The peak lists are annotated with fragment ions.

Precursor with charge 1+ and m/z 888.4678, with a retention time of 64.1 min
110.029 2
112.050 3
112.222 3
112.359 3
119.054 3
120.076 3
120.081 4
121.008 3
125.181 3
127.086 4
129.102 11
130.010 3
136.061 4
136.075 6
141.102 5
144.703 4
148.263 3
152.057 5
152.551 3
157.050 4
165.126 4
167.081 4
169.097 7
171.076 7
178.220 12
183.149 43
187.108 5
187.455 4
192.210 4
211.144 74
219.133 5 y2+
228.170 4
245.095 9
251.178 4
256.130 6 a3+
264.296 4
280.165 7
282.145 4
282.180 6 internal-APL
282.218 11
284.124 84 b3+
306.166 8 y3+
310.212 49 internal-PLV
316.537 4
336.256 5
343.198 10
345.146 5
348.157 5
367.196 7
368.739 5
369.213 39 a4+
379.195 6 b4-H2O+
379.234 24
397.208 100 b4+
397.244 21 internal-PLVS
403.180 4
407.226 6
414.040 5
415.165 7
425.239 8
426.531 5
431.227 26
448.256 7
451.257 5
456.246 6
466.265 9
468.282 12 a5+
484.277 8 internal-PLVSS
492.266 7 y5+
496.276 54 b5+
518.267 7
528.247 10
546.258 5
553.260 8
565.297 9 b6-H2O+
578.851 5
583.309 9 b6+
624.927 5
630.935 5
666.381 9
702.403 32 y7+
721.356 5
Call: DAPLVSSSL (prob. 55%) / PADLVSTVS (prob. 40%)
Different peptides fit this precursor.
Precursor neutral mass: 887.461 Da

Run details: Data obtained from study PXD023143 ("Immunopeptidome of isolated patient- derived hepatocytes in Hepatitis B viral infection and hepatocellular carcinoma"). The sample was taken from Homo sapiens. The sample: extract: HLA-I bound peptides (immunoprecipitation). There was no protease digestion in this experiment. Fragmentation by HCD; spectra measured on Orbitrap Fusion Lumos.